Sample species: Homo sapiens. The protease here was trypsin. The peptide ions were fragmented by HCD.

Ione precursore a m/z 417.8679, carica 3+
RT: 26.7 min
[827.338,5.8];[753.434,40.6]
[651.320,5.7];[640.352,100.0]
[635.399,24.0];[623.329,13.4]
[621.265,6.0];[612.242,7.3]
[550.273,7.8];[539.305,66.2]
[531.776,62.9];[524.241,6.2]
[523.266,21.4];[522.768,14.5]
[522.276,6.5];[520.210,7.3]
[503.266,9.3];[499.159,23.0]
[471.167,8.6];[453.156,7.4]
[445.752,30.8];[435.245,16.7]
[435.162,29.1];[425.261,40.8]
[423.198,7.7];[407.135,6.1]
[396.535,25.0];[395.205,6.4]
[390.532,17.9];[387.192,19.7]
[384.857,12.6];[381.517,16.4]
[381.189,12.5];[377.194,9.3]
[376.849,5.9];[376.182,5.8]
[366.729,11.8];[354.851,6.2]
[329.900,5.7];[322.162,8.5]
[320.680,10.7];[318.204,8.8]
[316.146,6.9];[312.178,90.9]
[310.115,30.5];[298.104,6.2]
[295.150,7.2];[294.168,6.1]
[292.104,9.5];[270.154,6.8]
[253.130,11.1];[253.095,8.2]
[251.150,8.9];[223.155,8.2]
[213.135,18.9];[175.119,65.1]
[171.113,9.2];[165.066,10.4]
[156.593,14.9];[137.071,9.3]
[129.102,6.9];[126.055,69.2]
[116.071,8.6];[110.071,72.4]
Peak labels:
m/z 110.071: imm H
m/z 156.593: y2^2
m/z 175.119: y1
m/z 213.135: y3^2
m/z 223.155: internal HL-CO
m/z 251.150: internal HL
m/z 253.095: internal DH
m/z 270.154: y4^2
m/z 294.168: y2-H2O
m/z 295.150: y2-NH3
m/z 298.104: b3-CH4SO
m/z 310.115: internal GDH
m/z 312.178: y2
m/z 320.680: y5^2
m/z 354.851: y9^3
m/z 396.535: precursor-CH4SO^3
m/z 423.198: internal GDHL
m/z 425.261: y3
m/z 435.162: b4-CH4SO
m/z 445.752: y7^2
m/z 471.167: a4
m/z 499.159: b4
m/z 503.266: y8^2
m/z 522.276: y4-NH3
m/z 522.768: y9-H2O^2
m/z 523.266: y9-NH3^2
m/z 531.776: y9^2
m/z 539.305: y4
m/z 612.242: b5
m/z 623.329: y5-NH3
m/z 640.352: y5
m/z 753.434: y6
m/z 827.338: b7
Proposed peptide: (+42.01)-M(+15.99)GDHLTNLHR
Match probability: 0.99
Modified residues: acetylation on the N-terminus and oxidation on M1
Molecular formula: C51H82N18O17S
Monoisotopic mass: 1250.5826 Da
Precursor mass error: -0.6 ppm
Share of listed intensity explained: 70%
Species: Homo sapiens
Measured neutral mass: 1250.582 Da